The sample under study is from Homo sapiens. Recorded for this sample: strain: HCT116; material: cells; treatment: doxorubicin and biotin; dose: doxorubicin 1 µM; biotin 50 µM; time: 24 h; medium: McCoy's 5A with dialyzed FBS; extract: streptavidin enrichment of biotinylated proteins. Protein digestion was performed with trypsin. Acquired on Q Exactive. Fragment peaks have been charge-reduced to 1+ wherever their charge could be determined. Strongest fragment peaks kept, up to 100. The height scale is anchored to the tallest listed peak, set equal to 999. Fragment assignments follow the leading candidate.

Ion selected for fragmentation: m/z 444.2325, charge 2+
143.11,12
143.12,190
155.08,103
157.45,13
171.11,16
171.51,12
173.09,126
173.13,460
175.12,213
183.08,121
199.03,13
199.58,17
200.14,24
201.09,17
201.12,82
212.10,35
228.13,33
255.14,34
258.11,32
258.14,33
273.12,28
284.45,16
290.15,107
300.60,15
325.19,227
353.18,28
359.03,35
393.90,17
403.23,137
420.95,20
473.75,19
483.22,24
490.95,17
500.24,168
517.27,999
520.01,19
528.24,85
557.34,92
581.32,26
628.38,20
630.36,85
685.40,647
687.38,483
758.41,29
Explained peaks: 143.12: GI-CO internal, 171.11: GI internal, 173.09: a2, 175.12: y1, 183.08: b2-H2O, 200.14: IN-CO internal, 201.09: b2, 228.13: IN internal, 258.11: b3, 273.12: y2-NH3, 290.15: y2, 353.18: b4-H2O, 403.23: y3, 500.24: y4-NH3, 517.27: y4, 630.36: y5, 687.38: y6, 758.41: y7
Suggested sequence: EAGINLDR (secure, 99%)
PTMs: none; Calculated mass: 886.4508 Da; Share of listed intensity explained: 58%; Bonds covered: 7 of 7; Taxon: Escherichia coli; Precursor neutral mass: 886.450 Da; Specificity: one end was not made by the enzyme; Order taken from the database: none